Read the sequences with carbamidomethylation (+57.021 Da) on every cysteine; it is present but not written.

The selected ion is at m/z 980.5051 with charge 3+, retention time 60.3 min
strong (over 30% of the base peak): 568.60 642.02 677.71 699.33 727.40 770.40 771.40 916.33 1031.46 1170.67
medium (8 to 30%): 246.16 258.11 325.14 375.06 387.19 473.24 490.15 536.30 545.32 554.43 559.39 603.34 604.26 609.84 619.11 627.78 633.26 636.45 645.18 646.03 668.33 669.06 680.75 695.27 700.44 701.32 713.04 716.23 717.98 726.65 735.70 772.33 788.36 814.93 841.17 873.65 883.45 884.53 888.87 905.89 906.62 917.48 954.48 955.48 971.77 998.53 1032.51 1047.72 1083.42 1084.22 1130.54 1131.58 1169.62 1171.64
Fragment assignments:
  246.16 y2
  375.06 y3
  490.15 y4
  603.34 y5
  716.23 y6
  916.33 y8
  1031.46 y9
  1130.54 y10
  971.77 y17++
  258.11 b2
  788.36 b6
  998.53 b8
  568.60 b9++
  642.02 b10++
  677.71 b11++
  726.65 b12++
  841.17 b14++
  717.98 b12-H2O++ or y19+++
  770.40 y20+++ or b6-H2O
  917.48 y8 M+1
  1032.51 y9 M+1
  1131.58 y10 M+1
Assignment: EQM[+15.9949]VQRPLHFAVIDEVDSILIDEAR - 99%
Modifications: oxidation on M3
Molecular formula: C128H207N35O42S
Calculated mass: 2938.4859 Da
Intensity explained: 44%
Backbone bonds with an ion: 16 of 24
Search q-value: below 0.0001
Species: Bacillus subtilis
Neutral mass: 2938.493 Da
Order not fixed by the main ion series: E1-Q2, M3-R6, P7-L8, I13-D14, S18-I19, A24-R25

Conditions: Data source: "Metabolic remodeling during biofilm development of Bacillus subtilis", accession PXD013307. The sample was sourced from Bacillus subtilis subsp. subtilis NCIB 3610 = ATCC 6051 = DSM 10. Recorded for this sample: strain: NCIB 3610; material: pellicle biofilm cells; time: 32 h. The protein sample was treated with trypsin for digestion. Acquired with HCD fragmentation. Fragment m/z values are accurate only to about 0.5.